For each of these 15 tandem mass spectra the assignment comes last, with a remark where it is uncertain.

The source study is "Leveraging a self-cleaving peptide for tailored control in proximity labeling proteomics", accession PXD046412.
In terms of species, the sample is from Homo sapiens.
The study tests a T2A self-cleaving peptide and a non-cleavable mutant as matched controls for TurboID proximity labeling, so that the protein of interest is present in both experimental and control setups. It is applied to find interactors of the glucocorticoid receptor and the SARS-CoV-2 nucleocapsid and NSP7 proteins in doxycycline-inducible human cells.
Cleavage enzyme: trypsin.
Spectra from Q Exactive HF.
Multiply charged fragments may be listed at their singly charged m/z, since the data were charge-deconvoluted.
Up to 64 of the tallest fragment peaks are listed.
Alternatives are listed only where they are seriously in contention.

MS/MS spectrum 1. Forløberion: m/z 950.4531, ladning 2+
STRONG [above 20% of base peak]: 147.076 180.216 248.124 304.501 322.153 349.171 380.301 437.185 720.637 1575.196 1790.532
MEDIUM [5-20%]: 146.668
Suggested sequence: YWSQQIEESTTVVTTQ
Confidence: 90%
Assignments: 147.076 y1, 248.124 y2, 322.153 a2, 349.171 y3, 437.185 b3

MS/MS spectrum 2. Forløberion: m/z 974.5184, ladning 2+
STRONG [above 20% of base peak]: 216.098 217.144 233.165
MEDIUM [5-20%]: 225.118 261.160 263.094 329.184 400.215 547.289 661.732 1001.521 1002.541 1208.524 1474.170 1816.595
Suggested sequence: TNIAFLQNVLNNQQFLA
Confidence: 90%
Assignments: 216.098 b2, 329.184 b3, 400.215 b4, 547.289 b5, 1001.521 b9

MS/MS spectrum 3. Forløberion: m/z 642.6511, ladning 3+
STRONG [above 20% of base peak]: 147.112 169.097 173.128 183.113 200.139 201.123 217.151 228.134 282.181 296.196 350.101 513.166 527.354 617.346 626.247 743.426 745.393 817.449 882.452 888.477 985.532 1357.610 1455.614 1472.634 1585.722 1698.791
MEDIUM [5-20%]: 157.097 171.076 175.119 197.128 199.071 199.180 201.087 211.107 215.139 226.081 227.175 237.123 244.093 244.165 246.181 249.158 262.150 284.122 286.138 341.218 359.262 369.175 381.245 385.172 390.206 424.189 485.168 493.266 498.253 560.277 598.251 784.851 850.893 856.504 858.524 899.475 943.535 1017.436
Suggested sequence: SDM(+15.99)YILN(+0.98)ESLTDPAIVK
Confidence: 90%
Assignments: 147.112 y1, 246.181 y2, 282.181 int PAI, 284.122 int DPA, 350.101 b3, 359.262 y3, 381.245 int PAIV, 385.172 int TDPA, 424.189 int M(+15.99)YI, 485.168 a4, 513.166 b4, 527.354 y5, 598.251 a5, 626.247 b5, 743.426 y7, 856.504 y8, 943.535 y9

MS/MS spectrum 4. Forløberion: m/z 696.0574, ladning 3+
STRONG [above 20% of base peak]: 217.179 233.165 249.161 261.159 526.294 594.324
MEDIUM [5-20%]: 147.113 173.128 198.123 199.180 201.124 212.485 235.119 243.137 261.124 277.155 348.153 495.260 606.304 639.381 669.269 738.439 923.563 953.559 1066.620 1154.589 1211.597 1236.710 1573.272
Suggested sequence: FISPYLEGILSQVIHLEK
Confidence: 90%
Assignments: 147.113 y1, 233.165 a2, 261.159 b2, 348.153 int SPY, 526.294 y4, 639.381 y5, 738.439 y6, 953.559 y8, 1066.620 y9, 1236.710 y11

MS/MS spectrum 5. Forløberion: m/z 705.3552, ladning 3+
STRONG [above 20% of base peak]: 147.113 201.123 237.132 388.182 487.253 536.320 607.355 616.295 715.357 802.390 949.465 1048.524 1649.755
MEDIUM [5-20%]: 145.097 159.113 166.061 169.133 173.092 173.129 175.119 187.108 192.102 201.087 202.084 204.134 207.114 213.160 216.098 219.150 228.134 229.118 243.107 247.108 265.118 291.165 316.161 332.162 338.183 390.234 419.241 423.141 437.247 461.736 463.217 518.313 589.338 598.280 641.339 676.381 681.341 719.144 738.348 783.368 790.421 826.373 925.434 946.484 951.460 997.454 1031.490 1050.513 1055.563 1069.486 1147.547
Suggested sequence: VHTVVASNNGSVFSVEVD(-18.01)GSK
Confidence: 85%
Assignments: 147.113 y1, 159.113 int SV-CO, 173.129 int TV-CO, 187.108 int SV, 201.123 int TV, 202.084 int SN, 229.118 int VE, 237.132 b2, 291.165 y3, 338.183 b3, 388.182 y4, 419.241 b4-H2O, 437.247 b4, 461.736 b9 2+, 463.217 int FSVE, 487.253 y5, 518.313 b5-H2O, 536.320 b5, 589.338 b6-H2O, 598.280 y6-H2O, 607.355 b6, 616.295 y6, 676.381 b7-H2O, 715.357 y7, 790.421 b8-H2O, 802.390 y8, 949.465 y9, 1031.490 y10-NH3, 1048.524 y10

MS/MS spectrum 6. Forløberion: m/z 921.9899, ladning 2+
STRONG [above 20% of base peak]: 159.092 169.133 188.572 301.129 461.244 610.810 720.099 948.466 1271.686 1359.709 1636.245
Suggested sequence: WNLASPLLSVSVDGTQR
Confidence: 90%
Assignments: 159.092 imm(W), 301.129 b2, 461.244 y4, 948.466 y9, 1271.686 y12

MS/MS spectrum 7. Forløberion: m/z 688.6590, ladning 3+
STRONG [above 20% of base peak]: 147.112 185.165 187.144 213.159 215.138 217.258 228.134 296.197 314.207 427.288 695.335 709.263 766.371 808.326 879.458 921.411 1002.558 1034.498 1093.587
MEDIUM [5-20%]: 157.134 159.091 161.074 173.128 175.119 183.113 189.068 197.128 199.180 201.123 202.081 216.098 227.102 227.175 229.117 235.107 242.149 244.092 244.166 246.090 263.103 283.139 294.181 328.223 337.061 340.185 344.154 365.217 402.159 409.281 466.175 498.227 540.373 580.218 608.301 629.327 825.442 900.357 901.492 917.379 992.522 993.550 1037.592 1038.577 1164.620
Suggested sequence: GMGMNSPELLLLVENC(+119.00)PK
Confidence: 90%
Assignments: 147.112 y1, 161.074 a2, 189.068 b2, 244.166 y2, 246.090 b3, 340.185 int PEL, 466.175 y3, 580.218 y4, 709.263 y5, 808.326 y6, 900.357 b9-NH3, 917.379 b9, 921.411 y7, 1034.498 y8

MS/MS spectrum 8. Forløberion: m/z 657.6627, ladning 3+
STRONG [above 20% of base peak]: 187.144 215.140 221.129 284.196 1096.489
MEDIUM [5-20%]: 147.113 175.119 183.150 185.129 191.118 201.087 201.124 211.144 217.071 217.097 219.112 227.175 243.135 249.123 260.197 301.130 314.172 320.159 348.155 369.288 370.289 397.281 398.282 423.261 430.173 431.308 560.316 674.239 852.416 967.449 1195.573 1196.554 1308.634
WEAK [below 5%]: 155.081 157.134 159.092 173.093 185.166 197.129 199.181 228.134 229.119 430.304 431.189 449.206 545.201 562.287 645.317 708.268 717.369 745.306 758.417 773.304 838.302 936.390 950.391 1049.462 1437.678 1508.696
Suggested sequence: TLTFAELVEDYEHYIK
Confidence: 99%
Assignments: 147.113 y1, 173.093 int AE-CO, 187.144 a2, 191.118 int FA-CO, 197.129 b2-H2O, 201.087 int AE, 201.124 int VE-CO, 215.140 b2, 219.112 int FA, 221.129 int TF-CO, 229.119 int VE, 243.135 int EL, 249.123 int TF, 260.197 y2, 301.130 int HY, 314.172 int AEL, 320.159 int TFA, 348.155 int FAE, 423.261 y3, 430.173 int YEH, 545.201 int DYEH, 560.316 y4, 645.317 b6-H2O, 758.417 b7-H2O, 852.416 y6, 967.449 y7, 1096.489 y8, 1195.573 y9, 1308.634 y10, 1437.678 y11

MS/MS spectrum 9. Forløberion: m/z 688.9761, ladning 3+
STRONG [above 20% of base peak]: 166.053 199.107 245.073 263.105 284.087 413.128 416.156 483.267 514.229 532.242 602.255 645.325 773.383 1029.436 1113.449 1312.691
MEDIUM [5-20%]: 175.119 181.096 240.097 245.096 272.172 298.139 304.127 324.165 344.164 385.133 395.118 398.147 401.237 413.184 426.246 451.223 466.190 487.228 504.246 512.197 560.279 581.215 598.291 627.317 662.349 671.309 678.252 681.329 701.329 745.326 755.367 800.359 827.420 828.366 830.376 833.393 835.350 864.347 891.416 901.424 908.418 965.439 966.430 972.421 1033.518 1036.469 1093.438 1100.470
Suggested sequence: TPM(+15.99)SVLQQAGGSM(+31.99)MDGPGPR
Confidence: 45%
Other contenders: TPM(+15.99)SVLQQAGGSMM(+31.99)DGPGPR 45%
Assignments (first sequence): 175.119 y1, 181.096 b2-H2O, 199.107 b2, 272.172 y2, 426.246 y4, 483.267 y5, 504.246 a5, 514.229 b5-H2O, 532.242 b5, 598.291 y6, 627.317 b6-H2O, 645.325 b6, 755.367 b7-H2O, 773.383 b7, 1093.438 y11

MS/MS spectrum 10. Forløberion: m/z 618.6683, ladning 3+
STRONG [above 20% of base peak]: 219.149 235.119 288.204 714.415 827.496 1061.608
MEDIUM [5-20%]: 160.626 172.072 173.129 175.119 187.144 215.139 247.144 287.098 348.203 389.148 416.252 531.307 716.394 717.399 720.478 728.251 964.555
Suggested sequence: FVGNDFLPHLPSLEIR
Confidence: 90%
Assignments: 172.072 int GN, 175.119 y1, 219.149 a2, 235.119 int PH, 247.144 b2, 287.098 int GND, 288.204 y2, 348.203 int LPH, 531.307 y9 2+, 714.415 y6, 827.496 y7, 964.555 y8, 1061.608 y9

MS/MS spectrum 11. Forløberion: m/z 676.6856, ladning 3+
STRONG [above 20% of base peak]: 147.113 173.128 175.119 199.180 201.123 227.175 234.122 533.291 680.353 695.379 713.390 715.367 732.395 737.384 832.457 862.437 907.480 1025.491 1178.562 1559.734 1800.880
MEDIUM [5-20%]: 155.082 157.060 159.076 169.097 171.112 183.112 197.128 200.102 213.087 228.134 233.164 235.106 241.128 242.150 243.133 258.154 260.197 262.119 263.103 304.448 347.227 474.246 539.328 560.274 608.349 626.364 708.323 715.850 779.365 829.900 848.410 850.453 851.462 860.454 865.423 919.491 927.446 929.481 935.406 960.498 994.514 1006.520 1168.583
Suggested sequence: TRPAISSFSSSGIGFGESLK
Confidence: 99%
Assignments: 147.113 y1, 169.097 int PA, 171.112 int GI, 173.128 int IS-CO, 183.112 int IS-H2O, 201.123 int IS, 228.134 int GIG, 235.106 int SF, 241.128 b2-NH3, 258.154 b2, 260.197 y2, 262.119 int GFG, 347.227 y3, 474.246 b9 2+, 533.291 y5, 539.328 b5, 608.349 b6-H2O, 626.364 b6, 680.353 y6, 695.379 b7-H2O, 713.390 b7, 737.384 y7, 832.457 y8-H2O, 850.453 y8, 851.462 y8 M+1, 860.454 b8, 907.480 y9, 929.481 b9-H2O, 994.514 y10, 1168.583 y12, 1178.562 b12

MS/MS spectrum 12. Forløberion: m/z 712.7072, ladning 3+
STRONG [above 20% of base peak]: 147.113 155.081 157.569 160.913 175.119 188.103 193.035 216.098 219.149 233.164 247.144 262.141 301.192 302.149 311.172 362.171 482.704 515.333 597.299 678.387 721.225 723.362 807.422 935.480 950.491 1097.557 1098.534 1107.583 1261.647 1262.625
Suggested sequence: FVDVPGFLPGTAQEYGGIIR
Confidence: 90%
Assignments: 175.119 y1, 219.149 a2, 247.144 b2, 302.149 int PGF, 362.171 b3, 515.333 y5, 597.299 b6-H2O, 678.387 y6, 807.422 y7, 935.480 y8, 1107.583 y10, 1261.647 y12

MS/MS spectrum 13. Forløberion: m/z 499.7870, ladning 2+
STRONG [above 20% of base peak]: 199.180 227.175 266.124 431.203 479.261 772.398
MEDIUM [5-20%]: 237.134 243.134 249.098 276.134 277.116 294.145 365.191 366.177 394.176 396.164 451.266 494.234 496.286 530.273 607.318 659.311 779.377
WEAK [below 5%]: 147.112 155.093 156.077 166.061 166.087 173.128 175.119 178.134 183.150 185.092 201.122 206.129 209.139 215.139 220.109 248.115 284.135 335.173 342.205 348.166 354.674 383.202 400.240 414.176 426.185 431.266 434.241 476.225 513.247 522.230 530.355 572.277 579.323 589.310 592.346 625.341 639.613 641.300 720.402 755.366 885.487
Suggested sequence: LILEVHQF
Confidence: 99%
Assignments: 166.087 y1, 199.180 a2, 209.139 int VH-CO, 215.139 int LE-CO, 227.175 b2, 237.134 int VH, 243.134 int LE, 266.124 int HQ, 276.134 y2-H2O, 277.116 y2-NH3, 294.145 y2, 342.205 int LEV, 348.166 int EVH-H2O, 365.191 int VHQ, 366.177 int EVH, 414.176 y3-NH3, 431.203 y3, 434.241 y7-H2O 2+, 479.261 int LEVH, 494.234 int EVHQ, 513.247 y4-NH3, 530.273 y4, 641.300 y5-H2O, 659.311 y5, 755.366 y6-NH3, 772.398 y6, 885.487 y7

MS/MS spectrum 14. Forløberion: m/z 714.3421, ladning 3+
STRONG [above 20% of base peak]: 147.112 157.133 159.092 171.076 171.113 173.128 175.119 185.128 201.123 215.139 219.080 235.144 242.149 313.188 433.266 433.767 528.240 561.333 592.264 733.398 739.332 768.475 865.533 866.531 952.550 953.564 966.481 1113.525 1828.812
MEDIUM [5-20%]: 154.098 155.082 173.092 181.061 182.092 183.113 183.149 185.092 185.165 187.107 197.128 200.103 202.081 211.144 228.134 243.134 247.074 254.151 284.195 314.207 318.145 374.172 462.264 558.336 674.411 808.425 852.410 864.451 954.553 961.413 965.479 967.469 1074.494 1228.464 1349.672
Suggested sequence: QALFGTSGEHFNLFSGGSER
Confidence: 90%
Assignments: 175.119 y1, 182.092 b2-H2O, 200.103 b2, 202.081 int SGG, 313.188 b3, 374.172 y3-NH3, 592.264 y6, 739.332 y7, 852.410 y8, 966.481 y9, 1113.525 y10, 1828.812 y17

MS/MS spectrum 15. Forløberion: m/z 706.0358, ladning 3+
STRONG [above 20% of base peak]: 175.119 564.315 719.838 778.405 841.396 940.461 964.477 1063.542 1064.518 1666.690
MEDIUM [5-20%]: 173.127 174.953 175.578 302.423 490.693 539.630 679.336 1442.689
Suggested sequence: IPTGAEASNVLVGEVDFLER
Confidence: 90%
Assignments: 175.119 y1, 564.315 y4, 679.336 y5, 778.405 y6, 841.396 b9, 940.461 b10, 964.477 y8, 1063.542 y9